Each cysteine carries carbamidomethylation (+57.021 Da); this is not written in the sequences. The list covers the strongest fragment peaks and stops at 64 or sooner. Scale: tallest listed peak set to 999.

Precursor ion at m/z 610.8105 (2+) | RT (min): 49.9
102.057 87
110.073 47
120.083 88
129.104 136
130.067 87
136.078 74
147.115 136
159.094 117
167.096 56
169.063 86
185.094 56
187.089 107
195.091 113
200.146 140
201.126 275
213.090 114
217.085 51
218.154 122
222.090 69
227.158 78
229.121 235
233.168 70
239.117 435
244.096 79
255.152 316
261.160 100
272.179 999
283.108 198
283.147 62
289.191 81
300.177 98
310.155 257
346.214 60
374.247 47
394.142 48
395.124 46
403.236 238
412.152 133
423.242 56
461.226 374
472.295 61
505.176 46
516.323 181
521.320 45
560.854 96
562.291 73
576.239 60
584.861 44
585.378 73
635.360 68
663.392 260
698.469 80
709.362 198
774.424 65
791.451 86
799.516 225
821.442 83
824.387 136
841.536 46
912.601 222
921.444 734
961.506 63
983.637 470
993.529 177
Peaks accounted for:
- 272.179: a2+
- 921.444: y8+
- 461.226: y8++
- 201.126: y2-NH3+
- 709.362: y6+
- 147.115: y1+
- 129.104: y1-H2O+
- 824.387: y7+
- 218.154: y2+
- 159.094: imm. W
- 300.177: b2+
- 120.083: imm. F
- 562.291: y5+
- 346.214: y3+
- 576.239: int(PDFTD)
Matches: {"WIPDFTDQAK": "99%"}
Mods: none; Elemental formula: C57H81N13O17; Precursor mass error: +15.6 ppm; Share of listed intensity explained: 38%; Backbone bonds with an ion: 7 of 9; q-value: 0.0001; Observed mass: 1219.606 Da
Looks chimeric with: VEATWNFINK (2+), giving b2+ 229.121, y2+ 261.160, y3+ 374.247, y5+ 635.360, y6+ 821.442, y8+ 993.529

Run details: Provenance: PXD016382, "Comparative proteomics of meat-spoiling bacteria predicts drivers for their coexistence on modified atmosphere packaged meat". Recorded for this sample: material: bacterial cells; medium: meat simulation medium; time: exponential growth phase. The protease used was trypsin. Acquisition: HCD on Q Exactive HF-X.